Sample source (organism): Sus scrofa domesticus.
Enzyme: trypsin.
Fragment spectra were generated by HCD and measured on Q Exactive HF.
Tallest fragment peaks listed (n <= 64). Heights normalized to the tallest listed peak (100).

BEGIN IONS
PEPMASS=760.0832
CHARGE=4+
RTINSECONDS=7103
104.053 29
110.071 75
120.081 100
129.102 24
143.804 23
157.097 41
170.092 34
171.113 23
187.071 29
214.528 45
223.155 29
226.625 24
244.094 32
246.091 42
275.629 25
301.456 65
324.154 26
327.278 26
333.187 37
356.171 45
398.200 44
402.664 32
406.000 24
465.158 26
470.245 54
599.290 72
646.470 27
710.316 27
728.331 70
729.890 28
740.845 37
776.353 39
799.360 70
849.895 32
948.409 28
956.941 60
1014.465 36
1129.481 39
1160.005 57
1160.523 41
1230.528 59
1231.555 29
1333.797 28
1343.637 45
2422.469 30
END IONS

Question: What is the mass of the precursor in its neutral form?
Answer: Taking the proton mass 1.00728 off the m/z and then multiplying by 4 gives 3036.304 Da.

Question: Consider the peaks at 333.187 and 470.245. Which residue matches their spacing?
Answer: Between the peaks lies a gap of 137.058, matching histidine (H), for which the residue mass is 137.059.

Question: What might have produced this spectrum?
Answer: VGEGMNMGSDFDVFAHITN[+0.9840]NTAEEHTGR - 90%; else VGEGMNMGSDFDVFAHITNN[+0.9840]TAEEHTGR - 5%

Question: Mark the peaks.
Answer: 333.187 = y3 | 470.245 = y4 | 599.290 = y5 | 728.331 = y6 | 799.360 = y7 | 1014.465 = y9 | 1129.481 = y10 | 1230.528 = y11 | 1343.637 = y12 | 740.845 = y13^2 | 776.353 = y14^2 | 849.895 = y15^2 | 956.941 = y17^2 | 1160.005 = y21^2 | 157.097 = b2 | 226.625 = y4-H2O^2 | 710.316 = y6-H2O | 129.102 = a2 | 187.071 = int GE | 244.094 = int GEG | 246.091 = int MN | 356.171 = int FAH | 465.158 = int SDFD | 104.053 = Imm-M | 110.071 = Imm-H | 120.081 = Imm-F

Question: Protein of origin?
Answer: Protein-glutamine gamma-glutamyltransferase 2 (TGM2, A0A0B8RZZ6), residues 479 to 506.

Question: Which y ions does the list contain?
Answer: y3, y4, y5, y6, y7, y9, y10, y11, y12, y13, y14, y15, y17 and y21.

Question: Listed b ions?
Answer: b2.

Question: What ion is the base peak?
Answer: m/z 120.081 is Imm-F: the immonium ion of phenylalanine.